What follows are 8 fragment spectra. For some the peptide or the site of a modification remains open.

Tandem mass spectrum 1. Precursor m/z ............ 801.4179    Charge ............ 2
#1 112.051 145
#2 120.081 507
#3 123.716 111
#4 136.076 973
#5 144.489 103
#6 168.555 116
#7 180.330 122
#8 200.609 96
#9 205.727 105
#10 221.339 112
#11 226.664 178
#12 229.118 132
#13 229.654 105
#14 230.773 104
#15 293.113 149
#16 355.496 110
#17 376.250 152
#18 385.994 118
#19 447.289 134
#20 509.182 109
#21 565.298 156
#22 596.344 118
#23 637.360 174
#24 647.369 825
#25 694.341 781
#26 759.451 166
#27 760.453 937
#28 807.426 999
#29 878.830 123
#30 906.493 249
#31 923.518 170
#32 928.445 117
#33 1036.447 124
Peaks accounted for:
376.250 b1 +[+304.2071]-A
447.289 b2 +A
647.369 b4 +AE
760.453 b5 +I
923.518 b6 +Y
293.113 internal YE
120.081 imm. F
136.076 imm. Y
Leading candidate: [+304.2071]-AAAEIYEEFLAA
Estimated confidence: 0.65

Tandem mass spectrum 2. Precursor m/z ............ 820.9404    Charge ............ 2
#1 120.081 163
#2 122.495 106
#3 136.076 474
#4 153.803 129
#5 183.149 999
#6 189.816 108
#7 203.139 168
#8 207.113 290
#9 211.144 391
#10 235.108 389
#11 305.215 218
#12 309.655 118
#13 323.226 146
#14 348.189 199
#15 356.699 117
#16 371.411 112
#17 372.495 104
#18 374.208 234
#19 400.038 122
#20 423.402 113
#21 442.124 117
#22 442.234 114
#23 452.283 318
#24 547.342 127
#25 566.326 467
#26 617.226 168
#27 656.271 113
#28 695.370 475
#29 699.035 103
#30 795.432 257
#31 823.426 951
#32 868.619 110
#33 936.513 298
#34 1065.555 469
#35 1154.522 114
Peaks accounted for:
203.139 y2 +AL
452.283 b1 +[+304.2071]-F
566.326 b2 +N
695.370 b3 +E
823.426 b4 +Q
936.513 b5 +I
1065.555 b6 +E
795.432 a4
183.149 internal PI-CO
207.113 internal YA-CO
211.144 internal PI
235.108 internal YA
374.208 internal PIY
120.081 imm. F
136.076 imm. Y
305.215 whole tag
Leading candidate: [+304.2071]-FNEQIEPIYAL
Estimated confidence: 0.99
Precursor error: -7.3 ppm
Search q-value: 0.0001
Residues whose order the peaks leave open: P7-Y9, A10-L11

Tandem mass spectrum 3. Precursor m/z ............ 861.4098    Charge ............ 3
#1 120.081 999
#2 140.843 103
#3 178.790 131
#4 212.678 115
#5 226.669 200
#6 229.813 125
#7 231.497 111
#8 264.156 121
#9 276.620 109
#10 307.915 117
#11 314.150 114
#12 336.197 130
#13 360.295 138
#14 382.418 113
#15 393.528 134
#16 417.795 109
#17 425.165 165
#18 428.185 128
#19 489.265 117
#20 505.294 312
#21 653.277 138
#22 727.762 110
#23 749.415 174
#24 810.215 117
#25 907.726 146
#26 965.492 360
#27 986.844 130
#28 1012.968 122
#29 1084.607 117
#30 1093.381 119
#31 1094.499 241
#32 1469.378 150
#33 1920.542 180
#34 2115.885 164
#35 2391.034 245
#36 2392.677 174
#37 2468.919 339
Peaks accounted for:
425.165 y3 +TC[+45.9877]R
653.277 y5 +LD
1094.499 y10
505.294 b2 +[+304.2071]-EA
749.415 b4 +PF
965.492 b6 +SE
120.081 imm. F
Leading candidate: [+304.2071]-EAPFSEFFLDPGTSVLDTC[+45.9877]R picked at isotope +1
Estimated confidence: 0.90
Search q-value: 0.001
Residues whose order the peaks leave open: E1-A2, P3-F4, S5-E6, F7-D10, P11-V15, L16-D17, T18-R20

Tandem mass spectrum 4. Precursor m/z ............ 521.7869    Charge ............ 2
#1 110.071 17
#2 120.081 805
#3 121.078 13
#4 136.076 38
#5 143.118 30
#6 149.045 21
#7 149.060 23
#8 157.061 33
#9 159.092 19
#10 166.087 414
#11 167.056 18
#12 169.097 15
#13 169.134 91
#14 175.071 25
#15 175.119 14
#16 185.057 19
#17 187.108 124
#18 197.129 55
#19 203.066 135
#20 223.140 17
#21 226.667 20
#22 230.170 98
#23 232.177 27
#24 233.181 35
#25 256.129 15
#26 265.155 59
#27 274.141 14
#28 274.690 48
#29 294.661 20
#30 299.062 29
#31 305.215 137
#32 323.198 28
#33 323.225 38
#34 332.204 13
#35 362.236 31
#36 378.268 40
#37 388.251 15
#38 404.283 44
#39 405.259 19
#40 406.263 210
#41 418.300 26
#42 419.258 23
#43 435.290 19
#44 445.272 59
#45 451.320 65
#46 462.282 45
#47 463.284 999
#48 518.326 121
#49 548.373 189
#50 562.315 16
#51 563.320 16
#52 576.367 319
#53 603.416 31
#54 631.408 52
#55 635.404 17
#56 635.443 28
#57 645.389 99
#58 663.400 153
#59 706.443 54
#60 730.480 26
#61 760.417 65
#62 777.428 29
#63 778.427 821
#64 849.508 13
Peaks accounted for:
166.087 y1 +F
265.155 y2 +V
406.263 b1 +[+304.2071]-T
463.284 b2 +G
576.367 b3 +I
663.400 b4 +S
778.427 b5 +D
445.272 b2-H2O
645.389 b4-H2O
760.417 b5-H2O
378.268 a1
435.290 a2
548.373 a3
635.404 a4
175.071 internal SD-CO
185.057 internal SD-H2O
203.066 internal SD
120.081 imm. F
305.215 whole tag
Leading candidate: [+304.2071]-TGISDVF
Estimated confidence: 0.99
Precursor error: -7.2 ppm
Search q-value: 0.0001
Residues whose order the peaks leave open: none

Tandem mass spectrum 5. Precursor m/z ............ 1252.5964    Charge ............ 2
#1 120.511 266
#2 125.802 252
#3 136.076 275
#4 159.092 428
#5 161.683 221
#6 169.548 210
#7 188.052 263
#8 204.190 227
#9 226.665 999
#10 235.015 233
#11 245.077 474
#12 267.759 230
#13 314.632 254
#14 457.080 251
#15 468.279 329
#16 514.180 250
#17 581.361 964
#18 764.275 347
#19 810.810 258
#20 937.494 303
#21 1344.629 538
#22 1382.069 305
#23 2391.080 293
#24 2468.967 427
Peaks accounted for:
468.279 b1 +[+304.2071]-Y
581.361 b2 +L
937.494 b6
1344.629 b9 +YED
136.076 imm. Y
159.092 imm. W
Leading candidate: [+304.2071]-YLPDGSYEDWGVDELIITD
Estimated confidence: 0.60

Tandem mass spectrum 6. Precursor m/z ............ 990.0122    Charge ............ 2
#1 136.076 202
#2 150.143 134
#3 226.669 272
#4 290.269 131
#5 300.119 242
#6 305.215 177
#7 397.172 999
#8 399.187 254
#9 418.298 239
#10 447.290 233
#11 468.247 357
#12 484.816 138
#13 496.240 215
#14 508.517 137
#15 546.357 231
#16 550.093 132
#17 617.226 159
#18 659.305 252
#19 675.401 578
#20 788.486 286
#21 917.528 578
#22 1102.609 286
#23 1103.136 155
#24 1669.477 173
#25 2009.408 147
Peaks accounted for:
418.298 b1 +[+304.2071]-L
546.357 b2 +Q
675.401 b3 +E
788.486 b4 +L
917.528 b5 +E
1102.609 b7 +AN
300.119 internal PSD
397.172 internal PPSD
399.187 internal PSDV
496.240 internal PPSDV
659.305 internal PPSDVY
136.076 imm. Y
305.215 whole tag
Leading candidate: [+304.2071]-LQELEANPPSDVYLS
Estimated confidence: 0.90
Precursor error: -6.1 ppm
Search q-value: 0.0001
Residues whose order the peaks leave open: A6-N7, P8-S15

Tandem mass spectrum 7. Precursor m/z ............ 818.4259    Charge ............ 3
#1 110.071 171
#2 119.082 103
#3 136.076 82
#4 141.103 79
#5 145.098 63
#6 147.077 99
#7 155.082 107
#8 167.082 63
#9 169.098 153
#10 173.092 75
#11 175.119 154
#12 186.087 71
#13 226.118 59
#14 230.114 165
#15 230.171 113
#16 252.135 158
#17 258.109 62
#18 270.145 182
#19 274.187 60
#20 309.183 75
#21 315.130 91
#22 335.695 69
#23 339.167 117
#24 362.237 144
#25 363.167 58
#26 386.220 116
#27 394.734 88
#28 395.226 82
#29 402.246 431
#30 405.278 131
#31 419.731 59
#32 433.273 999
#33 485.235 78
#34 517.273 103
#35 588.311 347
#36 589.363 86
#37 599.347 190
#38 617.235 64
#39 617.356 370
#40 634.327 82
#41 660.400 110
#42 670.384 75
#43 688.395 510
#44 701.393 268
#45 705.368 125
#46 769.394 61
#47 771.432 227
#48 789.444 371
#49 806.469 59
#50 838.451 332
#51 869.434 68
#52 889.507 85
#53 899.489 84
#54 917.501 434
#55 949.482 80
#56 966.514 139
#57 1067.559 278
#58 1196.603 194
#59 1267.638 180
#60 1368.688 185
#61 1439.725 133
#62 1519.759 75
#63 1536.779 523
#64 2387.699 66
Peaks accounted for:
175.119 y1 +R
274.187 y2 +V
402.246 y3 +Q
517.273 y4 +D
588.311 y5 +A
701.393 y6 +I
838.451 y7 +H
419.731 y7(2+)
966.514 y8 +Q
1067.559 y9 +T
1196.603 y10 +E
1267.638 y11 +A
634.327 y11(2+)
1368.688 y12 +T
1439.725 y13 +A
1536.779 y14 +P
362.237 b1 +[+304.2071]-G
433.273 b2 +A
617.356 b4 +PS
688.395 b5 +A
789.444 b6 +T
917.501 b7 +Q
949.482 y8-NH3
1519.759 y14-NH3
599.347 b4-H2O
670.384 b5-H2O
771.432 b6-H2O
899.489 b7-H2O
405.278 a2
589.363 a4
660.400 a5
889.507 a7
141.103 internal AP-CO
145.098 internal AT-CO
155.082 internal AT-H2O
169.098 internal AP
173.092 internal AT
226.118 internal QP
230.114 internal TQ
252.135 internal PAT-H2O
270.145 internal PAT
315.130 internal ADQ
485.235 internal PSATQ
110.071 imm. H
Leading candidate: [+304.2071]-GAPSATQPATAETQHIADQVR
Estimated confidence: 0.99
Precursor error: -2.9 ppm
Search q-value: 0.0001
Residues whose order the peaks leave open: P3-S4

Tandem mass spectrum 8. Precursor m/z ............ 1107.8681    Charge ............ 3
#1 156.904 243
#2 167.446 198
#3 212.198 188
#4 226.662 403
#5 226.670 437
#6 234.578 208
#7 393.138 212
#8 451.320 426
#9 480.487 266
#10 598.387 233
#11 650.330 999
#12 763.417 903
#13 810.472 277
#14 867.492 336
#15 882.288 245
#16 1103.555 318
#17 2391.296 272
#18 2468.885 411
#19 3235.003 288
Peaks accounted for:
451.320 y1 +K[+304.2071]
598.387 y2 +F
810.472 y4 +PD
867.492 y5 +G
650.330 b3 +[+304.2071]-DTE
763.417 b4 +I
1103.555 b7 +PNE
393.138 internal YND
Leading candidate: [+304.2071]-DTEIPNELPYNDYFEYFGPDFK[+304.2071]
Estimated confidence: 0.90
Precursor error: -6.8 ppm
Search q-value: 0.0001
Residues whose order the peaks leave open: D1-E3, P5-E7, L8-F17, P19-D20

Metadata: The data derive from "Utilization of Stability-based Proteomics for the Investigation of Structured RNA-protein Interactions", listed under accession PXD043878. The sample analysed here came from Homo sapiens. The sample: strain: LNCaP; material: nuclear lysate. The digestion used trypsin. Mass spectrometer Orbitrap Exploris 480, fragmentation HCD.